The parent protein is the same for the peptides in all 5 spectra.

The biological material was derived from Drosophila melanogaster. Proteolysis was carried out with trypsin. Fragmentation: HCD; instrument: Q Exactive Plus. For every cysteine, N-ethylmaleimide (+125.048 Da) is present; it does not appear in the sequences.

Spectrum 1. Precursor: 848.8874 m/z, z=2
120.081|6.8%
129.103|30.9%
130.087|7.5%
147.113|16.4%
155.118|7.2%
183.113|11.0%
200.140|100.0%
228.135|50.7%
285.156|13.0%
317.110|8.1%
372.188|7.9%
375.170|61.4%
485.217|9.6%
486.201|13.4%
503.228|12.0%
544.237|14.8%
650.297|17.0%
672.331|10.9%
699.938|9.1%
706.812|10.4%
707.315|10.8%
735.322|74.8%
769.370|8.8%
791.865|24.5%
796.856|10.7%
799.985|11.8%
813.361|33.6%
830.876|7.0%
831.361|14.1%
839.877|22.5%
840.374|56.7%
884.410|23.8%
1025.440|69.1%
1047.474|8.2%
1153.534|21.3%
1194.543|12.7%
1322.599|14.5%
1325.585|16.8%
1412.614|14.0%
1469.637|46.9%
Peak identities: [(120.081, "Imm-F"), (129.103, "y(1)-H2O"), (130.087, "y(1)-NH3"), (147.113, "y(1)"), (200.140, "a(2)"), (228.135, "b(2)"), (285.156, "b(3)"), (317.110, "internal GSGD"), (372.188, "b(4)"), (375.170, "y(2)"), (485.217, "y(3)-H2O"), (486.201, "y(3)-NH3"), (503.228, "y(3)"), (544.237, "b(6)"), (650.297, "y(4)"), (672.331, "b(7)"), (706.812, "y(11)++"), (707.315, "y(11)++ isotope"), (735.322, "y(12)++"), (791.865, "y(13)++"), (813.361, "y(5)"), (839.877, "precursor-H2O++"), (840.374, "precursor-NH3++"), (884.410, "b(9)"), (1025.440, "y(7)"), (1047.474, "b(10)"), (1153.534, "y(8)"), (1194.543, "b(11)"), (1322.599, "b(12)"), (1325.585, "y(10)"), (1412.614, "y(11)"), (1469.637, "y(12)")]
Ranking: {"NLGSGDKPDYFQCK": "very high"}

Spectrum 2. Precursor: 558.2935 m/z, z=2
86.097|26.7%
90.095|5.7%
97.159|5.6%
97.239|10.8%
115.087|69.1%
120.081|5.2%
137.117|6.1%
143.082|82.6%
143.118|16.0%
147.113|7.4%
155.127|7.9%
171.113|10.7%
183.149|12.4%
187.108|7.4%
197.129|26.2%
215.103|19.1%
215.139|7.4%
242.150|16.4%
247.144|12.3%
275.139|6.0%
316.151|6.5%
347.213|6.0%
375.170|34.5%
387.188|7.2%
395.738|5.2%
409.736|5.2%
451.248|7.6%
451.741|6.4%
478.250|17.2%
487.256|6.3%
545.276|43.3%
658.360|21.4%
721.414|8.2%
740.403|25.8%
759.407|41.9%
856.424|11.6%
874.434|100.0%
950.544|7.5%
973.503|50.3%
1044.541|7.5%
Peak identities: [(86.097, "Imm-L/I"), (115.087, "a(2)"), (143.082, "b(2)"), (143.118, "internal AV-CO"), (147.113, "y(1)"), (171.113, "internal AV"), (187.108, "internal VD-CO"), (197.129, "internal TI-H2O"), (215.103, "internal VD"), (215.139, "internal TI"), (242.150, "b(3)"), (316.151, "internal VDT"), (375.170, "y(2)"), (387.188, "internal AVDT"), (478.250, "y(8)-H2O++"), (487.256, "y(8)++"), (545.276, "y(4)"), (658.360, "y(5)"), (759.407, "y(6)"), (856.424, "y(7)-H2O"), (874.434, "y(7)"), (973.503, "y(8)"), (1044.541, "y(9)")]
Ranking: {"AAVDTIGICK": "very high"}

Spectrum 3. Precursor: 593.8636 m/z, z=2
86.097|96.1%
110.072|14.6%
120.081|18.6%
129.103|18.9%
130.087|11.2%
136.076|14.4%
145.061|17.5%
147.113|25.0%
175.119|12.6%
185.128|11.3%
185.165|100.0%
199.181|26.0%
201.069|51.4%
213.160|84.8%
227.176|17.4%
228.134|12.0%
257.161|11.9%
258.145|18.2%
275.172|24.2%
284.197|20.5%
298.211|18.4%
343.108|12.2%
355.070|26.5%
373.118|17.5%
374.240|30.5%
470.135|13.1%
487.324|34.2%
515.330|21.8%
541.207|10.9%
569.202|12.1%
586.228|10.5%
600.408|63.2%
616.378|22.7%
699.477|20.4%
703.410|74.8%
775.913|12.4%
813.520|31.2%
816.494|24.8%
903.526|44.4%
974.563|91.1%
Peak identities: [(86.097, "Imm-L/I"), (175.119, "y(1)"), (185.128, "internal LA"), (185.165, "a(2)"), (213.160, "b(2)"), (258.145, "internal TGV"), (284.197, "b(3)"), (515.330, "y(5)"), (616.378, "y(6)"), (703.410, "y(7)"), (816.494, "y(8)"), (903.526, "y(9)"), (974.563, "y(10)")]
Ranking: {"VLASLSTGVIAR": "very high"}
Probably co-isolated: SGCNVLLVQK, 2+, precursor 593.32. Ions: b(2) 145.061, y(1) 147.113, y(2) 275.172, b(3) 373.118, y(3) 374.240, y(4) 487.324, b(5) 586.228, y(5) 600.408, y(6) 699.477, y(7) 813.520

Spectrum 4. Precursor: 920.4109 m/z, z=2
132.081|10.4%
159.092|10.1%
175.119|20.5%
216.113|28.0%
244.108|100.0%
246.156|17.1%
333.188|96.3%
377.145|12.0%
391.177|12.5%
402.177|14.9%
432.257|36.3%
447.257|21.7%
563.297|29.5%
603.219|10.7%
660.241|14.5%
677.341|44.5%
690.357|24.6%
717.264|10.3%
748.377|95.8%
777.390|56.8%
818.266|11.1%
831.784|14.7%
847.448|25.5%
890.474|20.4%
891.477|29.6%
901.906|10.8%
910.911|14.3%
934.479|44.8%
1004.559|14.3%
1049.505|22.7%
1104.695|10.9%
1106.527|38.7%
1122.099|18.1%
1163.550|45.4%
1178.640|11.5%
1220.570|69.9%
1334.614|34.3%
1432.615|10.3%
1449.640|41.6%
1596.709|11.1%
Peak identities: [(159.092, "Imm-W"), (175.119, "y(1)"), (216.113, "a(2)"), (244.108, "b(2)"), (246.156, "y(2)"), (333.188, "y(3)"), (377.145, "internal FDN"), (391.177, "b(3)"), (432.257, "y(4)"), (563.297, "y(5)"), (603.219, "b(5)-NH3"), (660.241, "b(6)-NH3"), (677.341, "y(6)"), (717.264, "b(7)-NH3"), (748.377, "y(7)"), (847.448, "y(8)"), (934.479, "y(9)"), (1049.505, "y(10)"), (1106.527, "y(11)"), (1163.550, "y(12)"), (1220.570, "y(13)"), (1334.614, "y(14)"), (1432.615, "y(15)-NH3"), (1449.640, "y(15)"), (1596.709, "y(16)")]
Ranking: {"GWFDNGGGDSVANMVSAR": "very high"}

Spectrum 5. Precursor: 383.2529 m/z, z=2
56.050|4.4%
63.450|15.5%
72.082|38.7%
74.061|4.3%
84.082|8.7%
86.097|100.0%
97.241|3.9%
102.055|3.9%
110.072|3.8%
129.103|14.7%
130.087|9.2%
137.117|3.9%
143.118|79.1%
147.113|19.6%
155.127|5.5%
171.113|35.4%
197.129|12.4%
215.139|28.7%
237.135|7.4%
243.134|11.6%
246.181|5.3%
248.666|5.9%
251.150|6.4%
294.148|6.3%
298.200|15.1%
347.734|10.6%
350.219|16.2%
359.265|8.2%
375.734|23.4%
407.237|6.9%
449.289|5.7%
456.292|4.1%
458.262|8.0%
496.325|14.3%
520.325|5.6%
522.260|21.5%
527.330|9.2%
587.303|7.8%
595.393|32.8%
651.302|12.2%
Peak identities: [(72.082, "Imm-V"), (84.082, "Imm-K-NH3"), (86.097, "Imm-L/I"), (110.072, "Imm-H"), (129.103, "y(1)-H2O"), (130.087, "y(1)-NH3"), (143.118, "a(2)"), (147.113, "y(1)"), (171.113, "b(2)"), (237.135, "internal VH"), (246.181, "y(2)"), (248.666, "y(4)++"), (251.150, "internal HI"), (298.200, "y(5)++"), (347.734, "y(6)++"), (350.219, "internal VHI"), (359.265, "y(3)"), (407.237, "b(4)"), (449.289, "internal VVHI"), (496.325, "y(4)"), (520.325, "b(5)"), (595.393, "y(5)")]
Ranking: {"AVVHIVK": "very high"}

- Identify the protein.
  Replication protein A 70 kDa DNA-binding subunit (RPA1, Q24492).

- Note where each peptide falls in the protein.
  VLASLSTGVIAR (2-13), AAVDTIGICK (299-308), GWFDNGGGDSVANMVSAR (398-415), NLGSGDKPDYFQCK (435-448), AVVHIVK (449-455).

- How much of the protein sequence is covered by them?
  Covered residues: 61/603 (10%).